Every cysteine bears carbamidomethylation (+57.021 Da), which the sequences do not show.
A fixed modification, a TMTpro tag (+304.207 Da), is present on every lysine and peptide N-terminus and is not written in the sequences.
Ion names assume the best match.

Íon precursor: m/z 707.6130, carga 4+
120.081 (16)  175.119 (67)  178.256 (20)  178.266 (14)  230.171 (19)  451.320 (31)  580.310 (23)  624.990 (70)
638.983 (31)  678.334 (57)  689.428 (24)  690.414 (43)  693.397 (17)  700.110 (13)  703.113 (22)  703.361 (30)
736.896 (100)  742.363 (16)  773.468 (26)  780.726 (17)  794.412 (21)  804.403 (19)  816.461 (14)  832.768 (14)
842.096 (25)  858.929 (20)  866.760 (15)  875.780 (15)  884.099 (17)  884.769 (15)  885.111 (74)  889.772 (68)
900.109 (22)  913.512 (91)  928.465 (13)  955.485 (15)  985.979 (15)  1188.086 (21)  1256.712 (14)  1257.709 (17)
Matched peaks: 736.896 = y14++, 913.512 = y9+, 885.111 = b22+++, 624.990 = y17+++, 175.119 = y1+, 678.334 = b9++, 638.983 = b14+++, 703.361 = precursor-NH3++++, 842.096 = b21+++, 580.310 = b3+, 703.113 = precursor-H2O++++, 1188.086 = y22-NH3++, 794.412 = y15++, 858.929 = y16++, 804.403 = b20+++, 693.397 = b4+, 780.726 = b19+++, 120.081 = immonium F, 742.363 = b10++, 985.979 = y18-NH3++, 955.485 = b6+, 816.461 = y8+, 928.465 = y17-NH3++
Proposed peptides:
  MGSIFDREDQTSSRPGSLAALER [99%]
Chemical formula: C112[13C]7H196N34[15N]2O41S
Calculated mass: 2826.4255 Da
Precursor error: -0.9 ppm
Intensity explained: 67%
Bond coverage: 13 of 22
Residues whose order the peaks leave open: M1-S3, F5-D6, T11-R14, G16-A19

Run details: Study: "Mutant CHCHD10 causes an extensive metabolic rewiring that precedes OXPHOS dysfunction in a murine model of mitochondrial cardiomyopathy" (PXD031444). Source organism: Mus musculus. Recorded for this sample: material: heart. Proteins were digested with trypsin. The mass spectrometer used was Orbitrap Fusion Lumos, with HCD as the fragmentation method.